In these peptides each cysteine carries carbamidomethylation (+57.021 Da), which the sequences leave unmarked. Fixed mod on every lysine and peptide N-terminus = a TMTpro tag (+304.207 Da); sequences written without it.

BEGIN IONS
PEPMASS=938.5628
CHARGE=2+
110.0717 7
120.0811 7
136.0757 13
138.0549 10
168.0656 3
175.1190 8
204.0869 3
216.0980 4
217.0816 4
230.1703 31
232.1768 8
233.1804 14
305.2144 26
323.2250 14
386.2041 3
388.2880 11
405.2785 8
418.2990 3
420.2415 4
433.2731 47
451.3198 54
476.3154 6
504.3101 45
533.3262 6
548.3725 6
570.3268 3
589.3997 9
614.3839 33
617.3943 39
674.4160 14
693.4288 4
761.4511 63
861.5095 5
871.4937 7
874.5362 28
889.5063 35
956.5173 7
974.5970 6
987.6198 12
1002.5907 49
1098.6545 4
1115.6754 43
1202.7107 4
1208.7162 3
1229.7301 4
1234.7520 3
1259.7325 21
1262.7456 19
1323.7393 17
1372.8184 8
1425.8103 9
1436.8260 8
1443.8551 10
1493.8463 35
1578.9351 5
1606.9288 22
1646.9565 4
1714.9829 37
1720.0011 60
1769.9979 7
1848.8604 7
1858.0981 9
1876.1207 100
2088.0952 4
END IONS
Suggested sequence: QAIGSQIIFYK
Confidence: 99%
Close rivals: n/a
Elemental formula: C76[13C]14H144N16[15N]4O22 | Monoisotopic mass: 1875.1115 Da | Backbone bonds with an ion: 10 of 10 | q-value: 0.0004 | Precursor neutral mass: 1875.111 Da
Marked peaks:
  1876.1207 precursor
  761.4511 b5
  451.3198 y1
  1002.5907 b7
  433.2731 b1
  504.3101 b2
  1115.6754 b8
  617.3943 b3
  889.5063 b6
  614.3839 y2
  874.5362 y4
  305.2144 tag ion
  1259.7325 y8
  1262.7456 b9
  674.4160 b4
  136.0757 immonium Y
  987.6198 y5
  1443.8551 y10
  1425.8103 b10
  589.3997 a3
  405.2785 a1
  1372.8184 y9
  871.4937 b6-H2O
  120.0811 immonium F
  974.5970 a7
  476.3154 a2
  861.5095 a6
  1098.6545 b8-NH3
  1202.7107 y7
  216.0980 internal SQ
  1234.7520 a9
  386.2041 internal IGSQ

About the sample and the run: The sample was taken from Python bivittatus. The sample: material: heart ventricle tissue; mixed: pooled feeding timepoints (TMT multiplex). Protease used: trypsin. Instrument of acquisition: Q Exactive HF-X. Processing: isotope clusters collapsed and converted to charge 1; other peaks left as measured.